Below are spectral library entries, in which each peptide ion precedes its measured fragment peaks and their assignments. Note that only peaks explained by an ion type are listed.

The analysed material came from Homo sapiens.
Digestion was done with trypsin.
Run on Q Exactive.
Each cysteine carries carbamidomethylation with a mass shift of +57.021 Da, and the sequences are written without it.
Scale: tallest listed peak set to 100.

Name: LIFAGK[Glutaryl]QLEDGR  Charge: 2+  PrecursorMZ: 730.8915
101.071	23	Q immonium
120.081	65	F immonium
175.118	13	y1
199.180	100	a2
227.174	81	b2
232.140	64	y2
332.198	10	int. IFA
347.166	28	y3
374.242	26	b3
476.209	28	y4
508.760	17	y8 2+
544.280	24	y9 2+
589.295	27	y5
617.811	95	y10 2+
700.328	13	y6-NH3
717.351	46	y6
722.378	26	precursor-NH3 2+
959.493	26	y7
1016.508	77	y8
1087.543	84	y9
1234.607	81	y10
1286.653	16	b11
1287.657	17	b11 M+1
1288.667	19	b11 M+2
Confidence: good